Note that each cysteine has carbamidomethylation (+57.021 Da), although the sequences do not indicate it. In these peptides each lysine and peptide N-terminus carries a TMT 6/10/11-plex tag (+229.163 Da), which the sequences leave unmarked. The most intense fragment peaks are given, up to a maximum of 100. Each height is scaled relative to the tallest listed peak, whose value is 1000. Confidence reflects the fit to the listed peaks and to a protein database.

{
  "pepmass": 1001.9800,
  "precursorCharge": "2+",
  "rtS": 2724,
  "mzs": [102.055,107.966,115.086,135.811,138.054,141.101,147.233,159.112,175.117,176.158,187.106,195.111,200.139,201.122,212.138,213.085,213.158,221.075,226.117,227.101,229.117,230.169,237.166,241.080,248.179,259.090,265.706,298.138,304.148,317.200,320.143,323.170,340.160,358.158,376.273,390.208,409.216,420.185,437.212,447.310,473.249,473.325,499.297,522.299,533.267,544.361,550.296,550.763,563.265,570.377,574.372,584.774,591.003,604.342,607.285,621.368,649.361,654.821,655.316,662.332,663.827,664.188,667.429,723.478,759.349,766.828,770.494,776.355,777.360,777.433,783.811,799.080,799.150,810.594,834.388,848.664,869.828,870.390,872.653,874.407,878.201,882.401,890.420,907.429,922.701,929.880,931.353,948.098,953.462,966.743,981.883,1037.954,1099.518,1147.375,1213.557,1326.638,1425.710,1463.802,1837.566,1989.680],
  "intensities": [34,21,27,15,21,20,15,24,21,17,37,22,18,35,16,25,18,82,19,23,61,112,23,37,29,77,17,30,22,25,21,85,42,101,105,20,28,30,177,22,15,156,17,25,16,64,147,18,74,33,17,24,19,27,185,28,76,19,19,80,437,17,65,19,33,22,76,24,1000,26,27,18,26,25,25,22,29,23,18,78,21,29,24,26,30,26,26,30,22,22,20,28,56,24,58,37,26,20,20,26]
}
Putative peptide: SMDVDPPQNLVEEVSD, 99%
Mods: only the fixed ones | Calculated mass: 2001.9404 Da | Matched intensity: 45% | Bond coverage: 11 of 15 | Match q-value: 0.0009 | Protein match: GTPase IMAP family member 4 (gimap4, E7F496) | Location: 263-278 | Species: Danio rerio | Observed mass: 2001.945 Da | Order not shown by the fragments: M2-D3, P7-Q8, S15-D16
Fragment ions: 221.08: y2; 320.14: y3; 317.20: b1; 563.27: b3; 662.33: b4; 777.36: b5; 874.41: b6; 1099.52: b8; 1213.56: b9; 1326.64: b10; 1425.71: b11; 759.35: b5-18; 953.46: b7-18; 323.17: int PPQ; 340.16: int PQN; 358.16: int VEE; 437.21: int PPQN; 550.30: int PPQNL; 649.36: int PPQNLV; 102.06: immonium E; 230.17: intact tag

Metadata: Taxon: Danio rerio. Sample conditions: material: liver; extract: IMAC phosphopeptide enrichment; tmt mix: wild type and elovl6 knockout livers. Proteolysis: trypsin. Data were collected with HCD fragmentation on Q Exactive Plus.